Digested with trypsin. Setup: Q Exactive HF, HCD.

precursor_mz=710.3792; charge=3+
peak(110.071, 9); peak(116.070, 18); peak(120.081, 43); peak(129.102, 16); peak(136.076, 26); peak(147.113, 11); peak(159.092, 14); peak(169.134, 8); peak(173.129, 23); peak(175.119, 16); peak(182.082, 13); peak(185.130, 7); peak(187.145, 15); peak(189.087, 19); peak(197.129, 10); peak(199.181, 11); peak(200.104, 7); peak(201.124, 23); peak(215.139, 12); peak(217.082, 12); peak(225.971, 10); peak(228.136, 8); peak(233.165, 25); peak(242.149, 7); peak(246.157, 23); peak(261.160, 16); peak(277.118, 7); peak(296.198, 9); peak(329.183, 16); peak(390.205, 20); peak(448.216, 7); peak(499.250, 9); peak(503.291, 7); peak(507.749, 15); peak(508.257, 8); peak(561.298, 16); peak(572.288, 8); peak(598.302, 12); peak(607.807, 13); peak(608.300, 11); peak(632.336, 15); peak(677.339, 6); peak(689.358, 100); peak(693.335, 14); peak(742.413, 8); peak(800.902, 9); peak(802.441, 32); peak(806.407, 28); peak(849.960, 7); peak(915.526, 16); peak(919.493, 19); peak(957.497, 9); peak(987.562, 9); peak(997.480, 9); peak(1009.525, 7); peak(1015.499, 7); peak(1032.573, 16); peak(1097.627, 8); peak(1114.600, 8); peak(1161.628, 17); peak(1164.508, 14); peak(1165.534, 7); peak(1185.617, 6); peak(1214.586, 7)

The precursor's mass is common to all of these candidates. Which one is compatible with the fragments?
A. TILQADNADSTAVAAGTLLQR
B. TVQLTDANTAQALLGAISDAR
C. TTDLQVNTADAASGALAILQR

The peptide is TVQLTDANTAQALLGAISDAR (B).

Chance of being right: 99%
What each peak is: 173.129 -> a(2)+; 175.119 -> y(1)+; 201.124 -> b(2)+; 242.149 -> int(LGA); 246.157 -> y(2)+; 329.183 -> b(3)+; 448.216 -> y(4)+; 561.298 -> y(5)+; 632.336 -> y(6)+; 689.358 -> y(7)+; 802.441 -> y(8)+; 915.526 -> y(9)+; 997.480 -> b(10)-H2O+; 1015.499 -> b(10)+; 1214.586 -> b(12)+